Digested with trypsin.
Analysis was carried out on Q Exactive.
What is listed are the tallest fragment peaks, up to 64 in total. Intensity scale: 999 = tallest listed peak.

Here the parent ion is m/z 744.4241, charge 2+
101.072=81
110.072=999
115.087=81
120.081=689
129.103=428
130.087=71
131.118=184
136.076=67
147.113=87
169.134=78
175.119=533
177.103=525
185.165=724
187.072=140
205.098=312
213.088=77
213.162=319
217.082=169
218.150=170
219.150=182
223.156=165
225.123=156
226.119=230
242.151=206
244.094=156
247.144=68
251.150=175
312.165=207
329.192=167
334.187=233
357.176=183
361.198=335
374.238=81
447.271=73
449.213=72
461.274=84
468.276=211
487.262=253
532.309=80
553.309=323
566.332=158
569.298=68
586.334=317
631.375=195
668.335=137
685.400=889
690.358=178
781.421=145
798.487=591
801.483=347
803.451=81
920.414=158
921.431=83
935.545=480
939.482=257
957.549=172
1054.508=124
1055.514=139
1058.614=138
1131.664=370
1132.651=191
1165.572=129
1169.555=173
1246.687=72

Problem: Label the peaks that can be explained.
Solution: {"101.072": "imm(Q)", "110.072": "imm(H)", "175.119": "y1", "185.165": "int(IV-CO)", "213.088": "int(DP)", "213.162": "int(IV)", "223.156": "int(HI-CO)", "225.123": "b2-NH3", "242.151": "b2", "244.094": "int(QD)", "251.150": "int(HI)", "312.165": "y3-NH3", "329.192": "y3", "334.187": "int(PVH)", "357.176": "b3", "447.271": "int(PVHI)", "449.213": "int(DPVH)", "468.276": "y9^2", "487.262": "y5", "553.309": "b5", "566.332": "y11^2", "569.298": "y6-NH3", "586.334": "y6", "685.400": "y7", "690.358": "b6", "798.487": "y8", "803.451": "b7", "935.545": "y9", "1058.614": "b10", "1131.664": "y11", "1246.687": "y12"}

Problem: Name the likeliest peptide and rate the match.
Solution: LQDPVHIVVGTPGR
How sure: 99%

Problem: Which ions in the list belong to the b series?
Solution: b2, b3, b5, b6, b7 and b10.

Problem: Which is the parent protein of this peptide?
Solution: ATP-dependent RNA helicase dhh1 (drh-10, Q7S5D9), residues 160 to 173.

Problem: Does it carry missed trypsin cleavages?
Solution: Zero.